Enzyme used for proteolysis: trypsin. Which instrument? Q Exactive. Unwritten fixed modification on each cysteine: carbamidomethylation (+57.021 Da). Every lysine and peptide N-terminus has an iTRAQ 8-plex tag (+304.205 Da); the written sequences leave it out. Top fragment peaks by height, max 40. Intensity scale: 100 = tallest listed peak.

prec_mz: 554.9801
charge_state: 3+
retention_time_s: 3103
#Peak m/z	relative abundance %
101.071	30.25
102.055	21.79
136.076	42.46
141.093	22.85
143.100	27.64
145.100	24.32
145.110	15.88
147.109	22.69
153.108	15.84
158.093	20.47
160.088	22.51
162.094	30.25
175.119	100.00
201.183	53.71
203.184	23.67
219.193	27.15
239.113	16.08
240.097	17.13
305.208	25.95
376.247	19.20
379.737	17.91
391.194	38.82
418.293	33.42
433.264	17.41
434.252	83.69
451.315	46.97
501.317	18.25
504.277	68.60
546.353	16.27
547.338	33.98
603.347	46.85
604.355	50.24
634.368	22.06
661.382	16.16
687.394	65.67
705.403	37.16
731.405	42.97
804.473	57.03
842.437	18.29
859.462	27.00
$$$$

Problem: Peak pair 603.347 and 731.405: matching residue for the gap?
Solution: The distance between the peaks is 128.058, which fits the residue mass of glutamine (Q), 128.059.

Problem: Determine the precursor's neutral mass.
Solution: The m/z less the proton mass (1.00728), all multiplied by 3, is 1661.918 Da.

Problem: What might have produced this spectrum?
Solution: Q[+0.9840]LGTVQQVISER
Estimated confidence: very high, 99%

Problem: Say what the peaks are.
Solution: 101.071 is immonium Q, 102.055 is immonium E, 158.093 is y1-NH3, 175.119 is y1, 391.194 is y3, 434.252 is b1, 504.277 is y4, 547.338 is b2, 603.347 is y5, 604.355 is b3, 687.394 is b4-H2O, 705.403 is b4, 731.405 is y6, 804.473 is b5, 842.437 is y7-NH3, 859.462 is y7

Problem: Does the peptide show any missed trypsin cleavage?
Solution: No missed sites.